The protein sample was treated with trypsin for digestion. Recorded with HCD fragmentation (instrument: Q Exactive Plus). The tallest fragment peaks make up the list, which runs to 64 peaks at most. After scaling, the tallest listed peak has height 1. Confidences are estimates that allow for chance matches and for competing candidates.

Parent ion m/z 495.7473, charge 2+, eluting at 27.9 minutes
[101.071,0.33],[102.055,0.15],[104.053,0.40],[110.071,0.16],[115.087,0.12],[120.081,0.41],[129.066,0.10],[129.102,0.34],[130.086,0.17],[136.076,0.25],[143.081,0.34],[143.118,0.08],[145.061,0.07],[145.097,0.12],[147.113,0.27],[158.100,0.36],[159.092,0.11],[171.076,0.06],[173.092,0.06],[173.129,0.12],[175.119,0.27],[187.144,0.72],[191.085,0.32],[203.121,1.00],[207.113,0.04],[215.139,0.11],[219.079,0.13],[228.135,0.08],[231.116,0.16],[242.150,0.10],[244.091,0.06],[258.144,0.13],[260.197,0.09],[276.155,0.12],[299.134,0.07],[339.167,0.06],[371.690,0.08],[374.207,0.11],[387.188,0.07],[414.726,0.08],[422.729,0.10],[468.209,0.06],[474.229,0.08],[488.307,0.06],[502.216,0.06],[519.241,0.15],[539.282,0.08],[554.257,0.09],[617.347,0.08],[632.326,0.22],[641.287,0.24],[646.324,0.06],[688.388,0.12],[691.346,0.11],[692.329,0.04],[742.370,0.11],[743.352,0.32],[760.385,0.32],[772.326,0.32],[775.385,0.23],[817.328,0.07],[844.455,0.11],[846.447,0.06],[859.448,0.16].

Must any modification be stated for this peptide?
No modifications to list.

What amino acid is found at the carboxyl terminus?
Lysine, K.

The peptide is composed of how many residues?
A total of 8 residues.

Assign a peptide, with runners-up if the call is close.
MVQLNEEK
ID confidence: 90%

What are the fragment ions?
ion	m/z
a2	203.121
Imm-M	104.053
y1-H2O	129.102
Imm-Q	101.071
y6	760.385
y6-NH3	743.352
y1	147.113
y5	632.326
y1-NH3	130.086
b2	231.116
y7	859.448
y4	519.241
Imm-E	102.055
y2-H2O	258.144
y2	276.155
y6-H2O	742.370
y6-H2O++	371.690
y3-H2O	387.188
y4-NH3	502.216